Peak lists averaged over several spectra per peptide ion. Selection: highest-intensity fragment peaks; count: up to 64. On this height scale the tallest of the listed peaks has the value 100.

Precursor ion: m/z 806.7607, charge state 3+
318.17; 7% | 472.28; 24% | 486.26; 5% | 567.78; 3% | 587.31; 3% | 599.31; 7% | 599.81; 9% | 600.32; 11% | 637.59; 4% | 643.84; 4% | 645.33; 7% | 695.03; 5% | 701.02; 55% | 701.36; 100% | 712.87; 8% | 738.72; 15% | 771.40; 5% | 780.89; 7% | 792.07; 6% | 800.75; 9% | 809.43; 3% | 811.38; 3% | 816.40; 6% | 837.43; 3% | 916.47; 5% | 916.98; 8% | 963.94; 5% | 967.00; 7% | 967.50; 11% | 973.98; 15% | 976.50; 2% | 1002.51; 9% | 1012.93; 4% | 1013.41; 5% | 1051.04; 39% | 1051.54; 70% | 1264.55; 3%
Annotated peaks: 318.17 is b3 | 472.28 is y4 | 486.26 is b5 | 587.31 is b6 | 643.84 is y11 2+ | 701.02 is y19 3+ | 701.36 is y19 3+ M+1 | 738.72 is y20 3+ | 771.40 is y7 | 780.89 is y13 2+ | 800.75 is prec-H2O 3+ | 837.43 is y14 2+ | 916.47 is b17 2+ | 916.98 is b17 2+ M+1 | 967.00 is y17 2+ | 967.50 is y9 | 973.98 is b18 2+ | 1002.51 is y18 2+ | 1051.04 is y19 2+ | 1051.54 is y19 2+ M+1
Peptide matches:
1. GFLPATGTLHHYRPVPSDPTVR (confidence 99%)
Molecular formula: C110H168N32O30
Share of listed intensity explained: 81%
Order not shown by the fragments: G1-F2, G7-T8, Y12-R13, P14-V15, P16-S17, P19-R22

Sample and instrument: This one is from Zea mays. Precursor fragmentation: CID.